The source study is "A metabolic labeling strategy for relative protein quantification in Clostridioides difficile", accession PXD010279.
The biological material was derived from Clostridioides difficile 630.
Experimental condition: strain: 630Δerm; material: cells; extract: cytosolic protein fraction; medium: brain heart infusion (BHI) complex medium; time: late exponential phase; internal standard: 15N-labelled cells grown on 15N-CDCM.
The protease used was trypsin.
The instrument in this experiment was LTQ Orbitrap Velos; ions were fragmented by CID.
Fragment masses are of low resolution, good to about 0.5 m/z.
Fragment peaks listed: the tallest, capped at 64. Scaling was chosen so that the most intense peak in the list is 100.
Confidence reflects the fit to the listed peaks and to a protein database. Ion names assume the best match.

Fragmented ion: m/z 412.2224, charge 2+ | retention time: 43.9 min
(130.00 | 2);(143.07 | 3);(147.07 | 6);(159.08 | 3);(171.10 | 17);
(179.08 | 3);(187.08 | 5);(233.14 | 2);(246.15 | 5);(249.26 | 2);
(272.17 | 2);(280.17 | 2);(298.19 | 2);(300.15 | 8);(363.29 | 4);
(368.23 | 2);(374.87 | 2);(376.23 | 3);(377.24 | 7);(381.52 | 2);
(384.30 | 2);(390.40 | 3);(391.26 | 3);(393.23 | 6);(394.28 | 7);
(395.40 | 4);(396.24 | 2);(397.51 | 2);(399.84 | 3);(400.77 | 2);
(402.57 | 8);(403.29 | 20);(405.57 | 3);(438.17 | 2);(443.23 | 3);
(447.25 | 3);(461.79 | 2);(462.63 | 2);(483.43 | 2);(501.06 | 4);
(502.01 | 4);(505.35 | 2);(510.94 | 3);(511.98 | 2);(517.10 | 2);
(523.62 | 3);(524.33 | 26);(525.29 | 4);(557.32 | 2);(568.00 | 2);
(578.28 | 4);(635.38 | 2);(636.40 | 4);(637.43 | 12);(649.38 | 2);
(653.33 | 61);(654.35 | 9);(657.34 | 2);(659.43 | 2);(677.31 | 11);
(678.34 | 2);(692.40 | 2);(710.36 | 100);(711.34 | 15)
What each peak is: {"147.07": "y(1)", "246.15": "y(2)", "377.24": "y(3)", "524.33": "y(4)", "653.33": "y(5)", "710.36": "y(6)", "171.10": "b(2)", "300.15": "b(3)", "447.25": "b(4)", "578.28": "b(5)", "677.31": "b(6)", "636.40": "y(5)-NH3", "692.40": "y(6)-H2O", "143.07": "a(2)", "649.38": "a(6)", "403.29": "prec-H2O++", "525.29": "y(4) M+1", "654.35": "y(5) M+1", "678.34": "b(6) M+1", "711.34": "y(6) M+1"}
Candidate: LGEFMVK (very high)
Modifications: none; Monoisotopic mass: 822.4310 Da; Precursor mass error: -0.9 ppm; Cleavages seen: 6 of 6; Source protein: GTPase Era (era, Q182C3); Position in protein: 69-75; Species: Clostridioides difficile; Measured neutral mass: 822.430 Da; Residues the ladder does not order: none